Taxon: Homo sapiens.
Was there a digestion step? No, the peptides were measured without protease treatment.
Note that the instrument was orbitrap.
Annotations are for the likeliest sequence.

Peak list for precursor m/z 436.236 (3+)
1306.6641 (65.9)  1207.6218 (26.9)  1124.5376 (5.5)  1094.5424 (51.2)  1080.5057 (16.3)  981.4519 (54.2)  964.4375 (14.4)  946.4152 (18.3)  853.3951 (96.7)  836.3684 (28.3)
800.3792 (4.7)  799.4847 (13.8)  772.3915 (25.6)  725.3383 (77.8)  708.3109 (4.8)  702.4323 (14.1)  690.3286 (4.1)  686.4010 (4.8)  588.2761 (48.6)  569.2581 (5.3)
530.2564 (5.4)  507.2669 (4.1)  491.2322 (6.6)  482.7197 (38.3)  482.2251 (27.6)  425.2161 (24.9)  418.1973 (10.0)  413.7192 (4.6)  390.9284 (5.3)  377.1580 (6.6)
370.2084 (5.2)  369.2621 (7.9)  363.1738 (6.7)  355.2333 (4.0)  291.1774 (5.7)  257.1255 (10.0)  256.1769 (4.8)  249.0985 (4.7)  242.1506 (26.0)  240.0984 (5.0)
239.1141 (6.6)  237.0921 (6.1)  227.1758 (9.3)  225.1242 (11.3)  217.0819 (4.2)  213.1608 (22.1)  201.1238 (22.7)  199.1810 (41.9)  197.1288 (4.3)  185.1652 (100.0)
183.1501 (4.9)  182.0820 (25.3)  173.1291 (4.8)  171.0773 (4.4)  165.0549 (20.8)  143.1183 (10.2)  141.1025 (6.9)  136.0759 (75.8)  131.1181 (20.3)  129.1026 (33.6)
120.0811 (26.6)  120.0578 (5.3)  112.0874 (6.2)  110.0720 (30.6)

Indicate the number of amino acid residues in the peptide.
10 residues in total.

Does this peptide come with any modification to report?
No modifications to list.

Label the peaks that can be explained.
182.08 is y1 +Y; 425.22 is y3 +RS; 588.28 is y4 +Y; 725.34 is y5 +H; 363.17 is y5(2+); 853.40 is y6 +Q; 981.45 is y7 +Q; 491.23 is y7(2+); 1094.54 is y8 +I; 1207.62 is y9 +L; 213.16 is b2 +VL; 708.31 is y5-17; 836.37 is y6-17; 418.20 is y6-18(2+); 964.44 is y7-17; 482.23 is y7-18(2+); 482.72 is y7-17(2+); 185.17 is a2; 199.18 is internal LI-28; 227.18 is internal LI; 242.15 is internal IQ; 257.13 is internal QQ; 355.23 is internal LIQ; 370.21 is internal IQQ; 507.27 is internal IQQH; 110.07 is Imm-H; 112.09 is Imm-R-17; 136.08 is Imm-Y

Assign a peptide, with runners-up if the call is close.
VLIQQHYRSY, probability 99%

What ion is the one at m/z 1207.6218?
That's y9 at m/z 1207.6218, in other words the last 9 residues (LIQQHYRSY), charge 1+.

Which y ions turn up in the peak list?
y1, y3, y4, y5, y6, y7, y8 and y9.